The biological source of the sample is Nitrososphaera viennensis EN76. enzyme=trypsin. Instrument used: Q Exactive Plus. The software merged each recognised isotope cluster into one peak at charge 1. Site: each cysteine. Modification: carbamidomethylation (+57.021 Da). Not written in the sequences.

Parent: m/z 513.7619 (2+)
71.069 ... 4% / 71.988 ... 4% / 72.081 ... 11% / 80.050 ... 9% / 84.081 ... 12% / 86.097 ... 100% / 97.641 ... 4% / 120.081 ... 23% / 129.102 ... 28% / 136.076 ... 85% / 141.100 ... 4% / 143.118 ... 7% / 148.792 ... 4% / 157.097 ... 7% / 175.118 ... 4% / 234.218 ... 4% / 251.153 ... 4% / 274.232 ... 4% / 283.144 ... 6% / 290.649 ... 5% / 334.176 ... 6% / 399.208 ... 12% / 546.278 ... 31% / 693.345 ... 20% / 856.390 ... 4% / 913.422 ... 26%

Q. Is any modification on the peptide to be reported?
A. No, none.

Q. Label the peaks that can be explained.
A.
mz,ion
86.097,Imm-L/I
136.076,Imm-Y
546.278,y4
913.422,y7
120.081,Imm-F
693.345,y5
399.208,y3
143.118,a2
334.176,b3
175.118,y1

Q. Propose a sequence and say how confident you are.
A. LGYFFSHR (0.99)

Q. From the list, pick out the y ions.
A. y1, y3, y4, y5 and y7.

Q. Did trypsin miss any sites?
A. The peptide contains none.

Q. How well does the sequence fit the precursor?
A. Calc. m/z 513.7614, error +0.9 ppm.